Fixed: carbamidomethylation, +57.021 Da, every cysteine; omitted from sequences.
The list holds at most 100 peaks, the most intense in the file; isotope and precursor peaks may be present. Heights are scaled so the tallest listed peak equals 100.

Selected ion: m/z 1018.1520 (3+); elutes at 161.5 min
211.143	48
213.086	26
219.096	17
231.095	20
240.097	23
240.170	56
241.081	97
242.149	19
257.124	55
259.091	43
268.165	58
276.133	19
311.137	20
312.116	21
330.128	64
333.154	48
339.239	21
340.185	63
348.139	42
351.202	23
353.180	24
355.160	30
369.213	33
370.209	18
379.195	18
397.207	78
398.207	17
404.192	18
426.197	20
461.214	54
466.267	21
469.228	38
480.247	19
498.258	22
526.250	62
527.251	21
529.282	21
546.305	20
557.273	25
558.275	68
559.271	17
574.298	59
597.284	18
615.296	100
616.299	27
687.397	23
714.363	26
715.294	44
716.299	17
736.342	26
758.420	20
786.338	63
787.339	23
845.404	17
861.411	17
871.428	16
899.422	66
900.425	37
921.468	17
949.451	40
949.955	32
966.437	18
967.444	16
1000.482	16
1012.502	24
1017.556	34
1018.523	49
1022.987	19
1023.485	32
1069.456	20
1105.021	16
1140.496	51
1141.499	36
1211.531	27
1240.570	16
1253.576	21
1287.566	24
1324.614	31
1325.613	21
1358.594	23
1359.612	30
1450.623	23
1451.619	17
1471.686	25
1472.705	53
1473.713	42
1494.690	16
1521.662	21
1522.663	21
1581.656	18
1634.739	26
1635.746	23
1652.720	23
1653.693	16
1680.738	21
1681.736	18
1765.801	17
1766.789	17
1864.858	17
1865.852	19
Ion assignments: 219.096 = y2, 348.139 = y3, 558.275 = y5, 615.296 = y6, 714.363 = y7, 845.404 = y8, 333.154 = b3, 461.214 = b4, 574.298 = b5, 758.420 = b7, 1359.612 = b12, 1472.705 = b13, 949.451 = b17++, 1022.987 = b18++, 330.128 = y3-H2O, 597.284 = y6-H2O, 557.273 = b5-NH3, 546.305 = a5, 242.149 = internal LAG, 268.165 = internal GPI, 340.185 = internal LPE, 355.160 = internal PEQ, 370.209 = internal QQI, 397.207 = internal GPIE, 404.192 = internal FQQ, 426.197 = internal PEQA, 469.228 = internal PIEE, 398.207 = internal GPIE isotope, 616.299 = y6 isotope, 949.955 = b17++ isotope, 1023.485 = b18++ isotope, 1473.713 = b13 isotope
Possible identities:
  GFQQILAGEYDHLPEQAFYMVGPIEEA	very high, 99%
Mods: none | Elemental formula: C140H202N32O43S | Theoretical neutral mass: 3051.4324 Da | Matched intensity: 39% | Bonds covered: 14 of 26 | Organism: Mus musculus | Cleavage: one end was not made by the enzyme | Residues whose order the peaks leave open: G1-Q3, L6-A7, G8-H12, P14-A17, P23-I24, E26-A27

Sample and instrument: The sample comes from Mus musculus. Recorded for this sample: genotype: wild type. Peptides were produced with trypsin as the protease. Data were collected with HCD fragmentation on Q Exactive Plus.